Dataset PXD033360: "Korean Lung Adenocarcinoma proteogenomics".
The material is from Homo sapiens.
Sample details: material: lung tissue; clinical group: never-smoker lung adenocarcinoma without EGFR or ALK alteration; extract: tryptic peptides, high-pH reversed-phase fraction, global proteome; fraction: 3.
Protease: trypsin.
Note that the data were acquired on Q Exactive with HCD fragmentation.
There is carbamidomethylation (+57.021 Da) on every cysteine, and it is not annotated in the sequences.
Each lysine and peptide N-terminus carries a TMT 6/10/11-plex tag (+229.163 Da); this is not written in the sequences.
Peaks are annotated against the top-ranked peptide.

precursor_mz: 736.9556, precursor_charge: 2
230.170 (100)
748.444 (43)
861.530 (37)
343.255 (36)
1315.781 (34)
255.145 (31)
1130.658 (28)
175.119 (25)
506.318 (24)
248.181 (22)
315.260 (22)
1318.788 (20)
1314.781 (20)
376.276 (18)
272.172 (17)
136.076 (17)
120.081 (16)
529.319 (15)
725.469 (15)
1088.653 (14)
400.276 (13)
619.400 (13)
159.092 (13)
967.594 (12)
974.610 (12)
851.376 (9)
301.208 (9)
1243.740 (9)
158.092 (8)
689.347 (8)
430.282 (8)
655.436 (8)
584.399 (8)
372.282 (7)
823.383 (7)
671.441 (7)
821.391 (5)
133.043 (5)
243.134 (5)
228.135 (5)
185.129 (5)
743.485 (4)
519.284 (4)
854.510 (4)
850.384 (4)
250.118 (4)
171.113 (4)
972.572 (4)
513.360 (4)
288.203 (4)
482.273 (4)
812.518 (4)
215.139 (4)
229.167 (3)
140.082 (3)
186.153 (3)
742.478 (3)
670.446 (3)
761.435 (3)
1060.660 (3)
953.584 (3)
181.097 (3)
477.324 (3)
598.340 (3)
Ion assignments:
175.12  y1 +R
272.17  y2 +P
725.47  y6
854.51  y7 +E
967.59  y8 +I
1130.66  y9 +Y
343.26  b1 +L
506.32  b2 +Y
619.40  b3 +I
748.44  b4 +E
861.53  b5 +L
974.61  b6 +L
1088.65  b7 +N
158.09  y1-NH3
255.15  y2-NH3
482.27  y4-NH3
315.26  a1
1060.66  a7
215.14  int(IE-CO)
228.14  int(LN)
243.13  int(IE)
519.28  int(YIEL)
136.08  Imm-Y
230.17  tag ion
Candidates:
* LYIELLNLPR 99%
Mods: only the fixed ones | Elemental formula: C67[13C]4H118N15[15N]O17 | Calculated mass: 1471.8965 Da | Precursor error: +0.1 ppm | Intensity explained: 59% | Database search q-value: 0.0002 | Observed mass: 1471.897 Da | Stretches of unproven order: none